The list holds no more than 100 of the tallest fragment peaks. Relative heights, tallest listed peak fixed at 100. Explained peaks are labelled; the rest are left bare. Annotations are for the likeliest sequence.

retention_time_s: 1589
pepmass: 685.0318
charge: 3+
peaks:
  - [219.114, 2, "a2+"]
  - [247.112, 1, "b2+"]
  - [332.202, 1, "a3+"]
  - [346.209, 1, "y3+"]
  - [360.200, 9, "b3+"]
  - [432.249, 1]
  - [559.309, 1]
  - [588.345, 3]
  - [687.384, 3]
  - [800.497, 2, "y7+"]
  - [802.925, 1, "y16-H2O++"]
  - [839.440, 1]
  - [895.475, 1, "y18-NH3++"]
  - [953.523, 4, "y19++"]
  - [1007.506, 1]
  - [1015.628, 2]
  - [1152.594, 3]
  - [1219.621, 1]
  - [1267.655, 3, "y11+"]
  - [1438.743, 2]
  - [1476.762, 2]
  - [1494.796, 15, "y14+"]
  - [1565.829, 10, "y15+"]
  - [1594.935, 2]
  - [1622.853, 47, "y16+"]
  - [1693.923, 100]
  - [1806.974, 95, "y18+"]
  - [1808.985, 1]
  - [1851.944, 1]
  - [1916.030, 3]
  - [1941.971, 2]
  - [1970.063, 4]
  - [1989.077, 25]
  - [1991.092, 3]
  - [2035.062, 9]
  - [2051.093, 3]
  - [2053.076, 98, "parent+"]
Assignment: M[+15.9949]VIAGAGAVDHSQLVELAQK
Assignment confidence: secure, 99%
Modified residues: oxidation on M1; Theoretical neutral mass: 2052.0674 Da; Cleavages seen: 9 of 19; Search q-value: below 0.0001; Taxon: Phytophthora nicotianae; Order not fixed by the main ion series: G7-V9, D10-Q13, L14-L17, A18-K20

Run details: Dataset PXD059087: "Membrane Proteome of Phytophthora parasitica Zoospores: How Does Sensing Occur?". Sampled organism(s): Phytophthora nicotianae. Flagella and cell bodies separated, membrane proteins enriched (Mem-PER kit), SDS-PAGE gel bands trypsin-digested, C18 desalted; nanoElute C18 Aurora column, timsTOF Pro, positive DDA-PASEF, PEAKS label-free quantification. Conditions of this sample: material: zoospore flagella membrane fraction; time: zoospore stage; medium: V8 liquid medium, then 2% water agar for 7 days, zoospores released in water; extract: membrane-enriched (Mem-PER), SDS-PAGE gel band in-gel tryptic digest. Enzyme used for proteolysis: trypsin. Acquisition instrument: timsTOF Pro.